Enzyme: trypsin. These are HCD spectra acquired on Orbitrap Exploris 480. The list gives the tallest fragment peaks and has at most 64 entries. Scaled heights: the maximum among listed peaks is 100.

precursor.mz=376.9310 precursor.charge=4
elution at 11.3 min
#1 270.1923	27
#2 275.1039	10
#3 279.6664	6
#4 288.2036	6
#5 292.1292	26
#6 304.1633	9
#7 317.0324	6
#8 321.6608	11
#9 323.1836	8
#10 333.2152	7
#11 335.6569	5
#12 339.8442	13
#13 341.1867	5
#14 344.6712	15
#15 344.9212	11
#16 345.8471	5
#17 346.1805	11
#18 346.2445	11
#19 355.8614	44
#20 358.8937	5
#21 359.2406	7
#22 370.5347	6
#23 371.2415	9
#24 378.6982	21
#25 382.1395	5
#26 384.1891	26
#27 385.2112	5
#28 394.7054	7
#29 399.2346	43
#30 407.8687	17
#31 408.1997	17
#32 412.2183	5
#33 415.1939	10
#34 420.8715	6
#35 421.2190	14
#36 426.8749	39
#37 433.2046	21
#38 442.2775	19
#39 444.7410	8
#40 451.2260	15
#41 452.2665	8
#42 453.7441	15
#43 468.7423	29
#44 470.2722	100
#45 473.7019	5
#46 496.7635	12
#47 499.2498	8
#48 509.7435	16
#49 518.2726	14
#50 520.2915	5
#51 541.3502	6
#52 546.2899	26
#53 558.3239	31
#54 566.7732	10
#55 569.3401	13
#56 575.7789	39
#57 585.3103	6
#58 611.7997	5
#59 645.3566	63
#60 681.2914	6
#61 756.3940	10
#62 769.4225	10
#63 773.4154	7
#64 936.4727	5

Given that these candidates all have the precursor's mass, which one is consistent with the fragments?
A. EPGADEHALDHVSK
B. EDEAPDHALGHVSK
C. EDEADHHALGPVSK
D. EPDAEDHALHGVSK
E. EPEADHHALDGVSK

It is A, EPGADEHALDHVSK.

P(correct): 99%
Marked peaks: y3 at 333.2152; y6-NH3++ at 341.1867; y13++++ at 344.6712; y13++++ 13C at 344.9212; y9+++ at 345.8471; int(DEH) at 382.1395; y10+++ at 384.1891; y7++ at 385.2112; y11+++ at 407.8687; y11+++ 13C at 408.1997; y12+++ at 426.8749; y8-H2O++ at 444.7410; y4-H2O at 452.2665; y8++ at 453.7441; y4 at 470.2722; y9++ at 518.2726; y10-H2O++ at 566.7732; y10++ at 575.7789; y7 at 769.4225
Likely also present: RIEAVYQSPDKAK, 4+, precursor 376.96. Ions: b2 at 270.1923; y3 at 346.2445; b3 at 399.2346; y5 at 558.3239; b5 at 569.3401; y6 at 645.3566; y7 at 773.4154